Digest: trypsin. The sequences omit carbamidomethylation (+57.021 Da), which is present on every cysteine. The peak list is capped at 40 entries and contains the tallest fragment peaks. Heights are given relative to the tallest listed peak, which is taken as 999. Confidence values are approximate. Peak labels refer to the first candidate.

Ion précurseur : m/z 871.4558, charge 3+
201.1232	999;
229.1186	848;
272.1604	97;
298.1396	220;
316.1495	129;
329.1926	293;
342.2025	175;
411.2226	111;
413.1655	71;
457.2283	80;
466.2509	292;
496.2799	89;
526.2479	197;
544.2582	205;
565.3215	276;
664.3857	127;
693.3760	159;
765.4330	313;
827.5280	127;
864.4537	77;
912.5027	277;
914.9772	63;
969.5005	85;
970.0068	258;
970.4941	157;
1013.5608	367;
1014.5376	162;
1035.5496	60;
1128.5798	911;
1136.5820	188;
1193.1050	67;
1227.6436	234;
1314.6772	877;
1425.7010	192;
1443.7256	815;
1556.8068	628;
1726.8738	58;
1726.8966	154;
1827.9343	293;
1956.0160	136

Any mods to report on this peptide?
Negative.

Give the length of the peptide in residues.
A total of 24 residues.

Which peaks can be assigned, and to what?
y(3) +GPR = 329.1926, y(4) +H = 466.2509, y(5) +V = 565.3215, y(6) +V = 664.3857, y(7) +T = 765.4330, y(8) +F = 912.5027, y(9) +T = 1013.5608, y(10) +D = 1128.5798, y(11) +V = 1227.6436, y(12) +S = 1314.6772, y(13) +E = 1443.7256, y(14) +L = 1556.8068, y(16) +GL = 1726.8966, y(17) +T = 1827.9343, y(18) +Q = 1956.0160, b(2) +DL = 229.1186, b(3) +I = 342.2025, b(4) +D = 457.2283, b(5) +S = 544.2582, y(13)-H2O = 1425.7010, y(18)-H2O 2+ = 969.5005, y(18)-NH3 2+ = 970.0068, b(5)-H2O = 526.2479, a(2) = 201.1232, int TGL = 272.1604, int IDS-H2O = 298.1396, int IDS = 316.1495

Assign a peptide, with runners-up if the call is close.
DLIDSIQTGLLESVDTFTVVHGPR (99%)

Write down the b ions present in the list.
b2, b3, b4 and b5.

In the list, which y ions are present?
y3, y4, y5, y6, y7, y8, y9, y10, y11, y12, y13, y14, y16, y17 and y18.

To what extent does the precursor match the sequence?
The error is -1.4 ppm, given a calculated m/z of 871.4571.

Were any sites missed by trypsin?
Zero.